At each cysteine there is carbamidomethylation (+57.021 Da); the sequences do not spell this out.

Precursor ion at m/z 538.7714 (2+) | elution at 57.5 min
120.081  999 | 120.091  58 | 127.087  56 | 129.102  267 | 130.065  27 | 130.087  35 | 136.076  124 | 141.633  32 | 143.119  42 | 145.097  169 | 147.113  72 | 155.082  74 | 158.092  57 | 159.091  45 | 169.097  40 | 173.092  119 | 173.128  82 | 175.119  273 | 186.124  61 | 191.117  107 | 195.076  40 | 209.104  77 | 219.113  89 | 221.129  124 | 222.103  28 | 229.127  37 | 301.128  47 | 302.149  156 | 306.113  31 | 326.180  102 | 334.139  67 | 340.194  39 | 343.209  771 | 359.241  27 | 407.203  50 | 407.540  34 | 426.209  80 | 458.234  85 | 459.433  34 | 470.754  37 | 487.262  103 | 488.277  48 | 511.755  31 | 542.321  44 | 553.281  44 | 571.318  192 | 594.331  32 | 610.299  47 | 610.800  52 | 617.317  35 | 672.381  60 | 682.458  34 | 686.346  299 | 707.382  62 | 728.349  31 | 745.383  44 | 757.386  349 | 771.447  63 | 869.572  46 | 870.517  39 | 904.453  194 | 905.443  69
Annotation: 175.119 [y1 +R], 343.209 [y3 +PA], 458.234 [y4 +D], 571.318 [y5 +I], 686.346 [y6 +D], 757.386 [y7 +A], 904.453 [y8 +F], 173.092 [b2 +AT], 158.092 [y1-17], 229.127 [y2-17], 326.180 [y3-17], 155.082 [b2-18], 302.149 [b3-18], 145.097 [a2], 169.097 [internal-PA], 191.117 [internal-FA-28], 219.113 [internal-FA], 334.139 [internal-FAD], 120.081 [imm F]
Leading candidate: ATFADIDPAR 0.99
Modified residues: none | Precursor error: -1.5 ppm | Share of listed intensity explained: 63% | Cleavages seen: 7 of 9 | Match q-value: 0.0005 | Protein match: Intracellular protease/amidase/DJ-1/PfpI family (Rmet_0310, Q1LRN0) | Taxon: Cupriavidus metallidurans | Peptide ends: one end was not made by the enzyme | Order not shown by the fragments: A1-T2, P8-A9

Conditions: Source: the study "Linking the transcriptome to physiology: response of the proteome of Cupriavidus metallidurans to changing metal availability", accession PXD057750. organism=Cupriavidus metallidurans CH34. Sample conditions: medium: Tris-buffered mineral salt medium with sodium gluconate. Proteolysis was carried out with trypsin. Acquisition details: instrument Orbitrap Exploris 480, fragmentation HCD.